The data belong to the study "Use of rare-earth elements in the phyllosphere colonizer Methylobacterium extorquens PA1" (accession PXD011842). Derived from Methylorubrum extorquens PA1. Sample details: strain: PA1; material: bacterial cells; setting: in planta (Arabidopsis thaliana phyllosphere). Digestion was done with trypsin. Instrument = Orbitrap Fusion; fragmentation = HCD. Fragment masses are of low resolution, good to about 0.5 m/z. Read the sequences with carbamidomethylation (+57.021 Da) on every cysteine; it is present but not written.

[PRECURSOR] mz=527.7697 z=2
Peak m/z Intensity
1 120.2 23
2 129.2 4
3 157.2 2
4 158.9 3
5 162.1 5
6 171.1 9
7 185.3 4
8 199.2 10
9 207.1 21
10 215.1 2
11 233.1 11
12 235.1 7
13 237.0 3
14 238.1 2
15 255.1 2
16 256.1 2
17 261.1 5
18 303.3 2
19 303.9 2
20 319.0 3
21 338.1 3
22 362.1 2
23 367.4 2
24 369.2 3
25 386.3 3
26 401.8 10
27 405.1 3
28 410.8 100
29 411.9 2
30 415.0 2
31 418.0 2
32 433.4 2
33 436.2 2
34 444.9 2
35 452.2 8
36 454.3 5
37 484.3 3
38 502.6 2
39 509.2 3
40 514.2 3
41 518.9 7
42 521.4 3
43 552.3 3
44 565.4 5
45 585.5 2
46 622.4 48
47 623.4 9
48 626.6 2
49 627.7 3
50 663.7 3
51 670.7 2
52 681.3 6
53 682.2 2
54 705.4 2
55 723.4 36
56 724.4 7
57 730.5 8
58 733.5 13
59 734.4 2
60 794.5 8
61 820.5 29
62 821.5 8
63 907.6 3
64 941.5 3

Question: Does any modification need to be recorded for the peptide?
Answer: None to report.

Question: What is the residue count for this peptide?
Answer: Residues: 9.

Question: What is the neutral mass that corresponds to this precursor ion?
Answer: Taking the proton mass 1.00728 off the m/z and then multiplying by 2 gives 1053.525 Da.

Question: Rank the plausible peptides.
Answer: FSPTGINYR, near certain, 99%

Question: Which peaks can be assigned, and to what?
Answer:
| m/z | ion |
|---|---|
| 157.2 | y1-H2O |
| 207.1 | a2 |
| 235.1 | b2 |
| 338.1 | y2 |
| 401.8 | y7-H2O(2+) |
| 410.8 | y7(2+) |
| 452.2 | y3 |
| 454.3 | y8(2+) |
| 518.9 | parent-H2O(2+) |
| 565.4 | y4 |
| 622.4 | y5 |
| 623.4 | y5 13C |
| 723.4 | y6 |
| 724.4 | y6 13C |
| 820.5 | y7 |
| 821.5 | y7 13C |
| 907.6 | y8 |

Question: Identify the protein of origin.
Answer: S-methyl-5'-thioadenosine phosphorylase (mtnP, A0AAX3WB10), residues 61 to 69.

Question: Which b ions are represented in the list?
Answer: b2.

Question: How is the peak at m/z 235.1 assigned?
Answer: That peak, m/z 235.1, is b2: the first 2 residues (FS), charge 1+.